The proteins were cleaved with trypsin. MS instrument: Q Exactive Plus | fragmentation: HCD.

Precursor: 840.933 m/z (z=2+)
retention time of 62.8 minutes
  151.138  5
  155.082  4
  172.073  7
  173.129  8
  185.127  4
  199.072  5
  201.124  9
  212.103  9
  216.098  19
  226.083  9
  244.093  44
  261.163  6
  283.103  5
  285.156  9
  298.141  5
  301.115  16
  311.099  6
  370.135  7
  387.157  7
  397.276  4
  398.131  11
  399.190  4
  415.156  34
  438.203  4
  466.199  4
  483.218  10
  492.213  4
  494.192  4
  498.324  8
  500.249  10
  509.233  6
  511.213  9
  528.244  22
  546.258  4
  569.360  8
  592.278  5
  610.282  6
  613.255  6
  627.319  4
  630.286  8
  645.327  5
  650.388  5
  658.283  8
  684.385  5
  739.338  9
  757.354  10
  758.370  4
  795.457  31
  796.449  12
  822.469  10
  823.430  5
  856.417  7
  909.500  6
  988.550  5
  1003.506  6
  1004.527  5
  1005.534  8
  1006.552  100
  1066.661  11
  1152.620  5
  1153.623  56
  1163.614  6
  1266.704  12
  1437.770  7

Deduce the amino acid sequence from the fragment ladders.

The neutral mass is 1679.851 Da for the 2+ precursor at m/z 840.933.

y series, read from the C-terminus, starting from water plus a proton (19.018):
y1 151.138: +132.120 = K(+4.03)
y3 397.276: +246.138 = possibly F + V
y4 498.324: +101.048 = T
y5 569.360: +71.036 = A
y7 795.457: +226.097 = possibly E + P
y8 909.500: +114.043 = N
y9 1006.552: +97.052 = P
y10 1153.623: +147.071 = F
y11 1266.704: +113.081 = L/I
y13 1437.770: +171.066 = possibly G + N
The last y ion falls 243.09 short of MH+, which corresponds to possibly D + Q, or E + N, or G + W

Series: b; read from: N-terminus; start: a proton (1.007):
b2 244.093: +243.086 = possibly D + Q, or E + N, or G + W
b3 301.115: +57.022 = G
b4 415.156: +114.041 = N
b5 528.244: +113.088 = L/I

From these steps alone: <243.086>GNLFPN<226.097>AT<246.138>K(+4). Each L may be isoleucine.

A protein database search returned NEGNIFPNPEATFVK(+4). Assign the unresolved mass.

NE accounts for the 243.086 gap (calc. 243.086).
PE accounts for the 226.097 gap (calc. 226.095).
FV accounts for the 246.138 gap (calc. 246.137).
Calculated mass 1679.846 Da; observed 1679.851 Da.

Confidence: confident, 99%
Labelled peaks:
151.138 → y1
397.276 → y3
498.324 → y4
569.360 → y5
795.457 → y7
909.500 → y8
1006.552 → y9
1153.623 → y10
1266.704 → y11
1437.770 → y13
244.093 → b2
301.115 → b3
415.156 → b4
528.244 → b5
988.550 → y9-H2O
226.083 → b2-H2O
283.103 → b3-H2O
398.131 → b4-NH3
511.213 → b5-NH3
658.283 → b6-NH3
216.098 → a2
500.249 → a5
172.073 → int GN
212.103 → int PN
285.156 → int GNI
298.141 → int PEA
399.190 → int PEAT
438.203 → int PNPE
509.233 → int PNPEA
546.258 → int PEATF
610.282 → int PNPEAT
645.327 → int PEATFV